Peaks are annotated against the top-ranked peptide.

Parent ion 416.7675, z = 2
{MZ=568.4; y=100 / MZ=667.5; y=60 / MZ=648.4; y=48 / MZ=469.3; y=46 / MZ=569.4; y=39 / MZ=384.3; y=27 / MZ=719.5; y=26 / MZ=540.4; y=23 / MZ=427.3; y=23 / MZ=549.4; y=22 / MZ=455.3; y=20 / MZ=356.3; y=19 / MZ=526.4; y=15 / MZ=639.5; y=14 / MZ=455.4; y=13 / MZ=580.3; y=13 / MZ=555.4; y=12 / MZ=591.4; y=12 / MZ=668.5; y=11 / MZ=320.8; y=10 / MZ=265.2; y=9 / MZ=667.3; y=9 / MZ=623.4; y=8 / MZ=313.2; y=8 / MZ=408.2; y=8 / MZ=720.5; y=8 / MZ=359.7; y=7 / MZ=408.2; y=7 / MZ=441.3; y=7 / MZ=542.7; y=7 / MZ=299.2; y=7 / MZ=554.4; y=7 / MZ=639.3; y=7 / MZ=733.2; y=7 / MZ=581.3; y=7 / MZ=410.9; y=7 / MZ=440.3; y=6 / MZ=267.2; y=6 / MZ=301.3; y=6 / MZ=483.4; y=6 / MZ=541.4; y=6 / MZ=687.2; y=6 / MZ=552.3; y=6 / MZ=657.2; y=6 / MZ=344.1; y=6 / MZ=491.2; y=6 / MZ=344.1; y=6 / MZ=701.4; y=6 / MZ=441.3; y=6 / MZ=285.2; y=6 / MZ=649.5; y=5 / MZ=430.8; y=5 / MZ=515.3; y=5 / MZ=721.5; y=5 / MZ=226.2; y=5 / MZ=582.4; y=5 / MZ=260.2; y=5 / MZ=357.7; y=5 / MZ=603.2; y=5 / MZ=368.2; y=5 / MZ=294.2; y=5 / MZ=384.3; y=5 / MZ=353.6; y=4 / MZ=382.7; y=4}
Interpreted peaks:
265.2  y2 +VF
549.4  y5 +KGV
648.4  y6 +V
719.5  y7 +A
469.3  b5
568.4  b6 +V
667.5  b7 +V
384.3  a4
540.4  a6
639.5  a7
569.4  b6+i
668.5  b7+i
720.5  y7+i
Sequences that fit:
1. LAVKGVVF (very strong, 99%)
PTMs: none; Molecular formula: C41H69N9O9; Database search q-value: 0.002; From protein: Neudesin (NENF, Q9UMX5); Organism: Homo sapiens

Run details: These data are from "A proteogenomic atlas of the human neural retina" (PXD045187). Sample origin: Homo sapiens. Proteins were subjected to digestion with chymotrypsin. Spectra from timsTOF Pro 2. The fragment scans are low resolution (about ±0.5 m/z).